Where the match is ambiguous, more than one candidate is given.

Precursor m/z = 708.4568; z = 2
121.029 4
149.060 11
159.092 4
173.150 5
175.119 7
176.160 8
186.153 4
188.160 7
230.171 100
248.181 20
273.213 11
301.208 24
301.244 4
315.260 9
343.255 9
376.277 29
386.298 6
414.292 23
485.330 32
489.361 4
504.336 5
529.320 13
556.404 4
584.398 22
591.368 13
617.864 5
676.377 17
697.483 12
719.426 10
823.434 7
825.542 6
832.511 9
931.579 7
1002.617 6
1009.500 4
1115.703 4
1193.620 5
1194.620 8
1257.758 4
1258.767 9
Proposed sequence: [TMT6plex]-ALAVIQSQK[TMT6plex]
Reliability: high, 99%
Elemental formula: C58[13C]8H116N14[15N]2O17; Theoretical neutral mass: 1414.8913 Da; Matched intensity: 65%; Bonds covered: 8 of 8; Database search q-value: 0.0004; Source protein: C-type lectin domain family 2 member L (Clec2l, P0C7M9); Peptide ends: one end was not made by the enzyme; Order not fixed by the main ion series: none
Explained peaks:
121.029 4 none
149.060 11 none
159.092 4 none
173.150 5 none
175.119 7 none
176.160 8 none
186.153 4 none
188.160 7 none
230.171 100 cleaved tag
248.181 20 none
273.213 11 a(1)
301.208 24 b(1)
301.244 4 none
315.260 9 none
343.255 9 none
376.277 29 y(1)
386.298 6 a(2)
414.292 23 b(2)
485.330 32 b(3)
489.361 4 none
504.336 5 y(2)
529.320 13 none
556.404 4 a(4)
584.398 22 b(4)
591.368 13 y(3)
617.864 5 none
676.377 17 none
697.483 12 b(5)
719.426 10 y(4)
823.434 7 none
825.542 6 b(6)
832.511 9 y(5)
931.579 7 y(6)
1002.617 6 y(7)
1009.500 4 none
1115.703 4 y(8)
1193.620 5 none
1194.620 8 none
1257.758 4 none
1258.767 9 none

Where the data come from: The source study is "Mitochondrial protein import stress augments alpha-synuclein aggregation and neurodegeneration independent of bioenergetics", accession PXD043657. Organism of origin: Mus musculus. Recorded for this sample: material: spinal cord, Triton X-100 insoluble fraction; extract: 0.5% Triton X-100 insoluble fraction. Digested with trypsin. The data come from Orbitrap Fusion Lumos.